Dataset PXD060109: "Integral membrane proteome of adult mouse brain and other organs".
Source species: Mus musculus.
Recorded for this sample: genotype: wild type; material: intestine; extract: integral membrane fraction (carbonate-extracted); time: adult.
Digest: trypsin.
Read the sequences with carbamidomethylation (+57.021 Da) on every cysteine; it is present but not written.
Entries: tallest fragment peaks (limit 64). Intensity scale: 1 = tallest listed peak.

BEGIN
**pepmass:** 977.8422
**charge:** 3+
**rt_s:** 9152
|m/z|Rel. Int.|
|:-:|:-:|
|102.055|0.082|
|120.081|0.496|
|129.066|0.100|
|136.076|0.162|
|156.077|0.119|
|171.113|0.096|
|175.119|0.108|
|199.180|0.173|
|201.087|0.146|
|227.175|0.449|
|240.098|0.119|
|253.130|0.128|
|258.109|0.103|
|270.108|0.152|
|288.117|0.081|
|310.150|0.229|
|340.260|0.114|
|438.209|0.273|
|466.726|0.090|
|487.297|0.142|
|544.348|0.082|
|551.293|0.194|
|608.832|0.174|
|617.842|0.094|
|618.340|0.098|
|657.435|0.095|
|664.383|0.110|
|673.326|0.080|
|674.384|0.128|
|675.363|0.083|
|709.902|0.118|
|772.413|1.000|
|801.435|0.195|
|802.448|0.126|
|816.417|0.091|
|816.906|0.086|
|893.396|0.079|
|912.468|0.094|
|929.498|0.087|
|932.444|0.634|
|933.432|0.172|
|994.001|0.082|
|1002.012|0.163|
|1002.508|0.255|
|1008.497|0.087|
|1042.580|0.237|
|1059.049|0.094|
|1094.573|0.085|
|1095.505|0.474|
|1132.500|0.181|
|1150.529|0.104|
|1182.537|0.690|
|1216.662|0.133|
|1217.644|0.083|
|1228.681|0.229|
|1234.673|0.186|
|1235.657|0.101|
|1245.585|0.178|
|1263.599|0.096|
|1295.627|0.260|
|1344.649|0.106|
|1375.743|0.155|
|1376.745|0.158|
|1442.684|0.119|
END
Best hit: ILIFGLFEETALAAFLSYCPGMGAALR - 0.99
PTMs: only the fixed ones | Chemical formula: C137H211N31O36S2 | Monoisotopic mass: 2930.5074 Da | Precursor mass error: -0.9 ppm | Share of listed intensity explained: 52% | Backbone bonds with an ion: 15 of 26 | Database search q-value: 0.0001 | Species: Mus musculus | Measured neutral mass: 2930.505 Da | Residues the ladder does not order: F4-G5, F7-A11, L12-A14, G23-L26
Peak identities: 102.06 -> E immonium, 120.08 -> F immonium, 129.07 -> GA internal, 136.08 -> Y immonium, 171.11 -> GL internal, 175.12 -> y_1, 199.18 -> a_2, 227.18 -> b_2, 340.26 -> b_3, 466.73 -> y_9^2, 487.30 -> y_5, 544.35 -> b_5, 618.34 -> y_6, 657.44 -> b_6, 675.36 -> y_7, 772.41 -> y_8, 932.44 -> y_9, 1095.51 -> y_10, 1182.54 -> y_11, 1216.66 -> b_11-H2O, 1234.67 -> b_11, 1295.63 -> y_12, 1344.65 -> y_25-NH3^2, 1442.68 -> y_13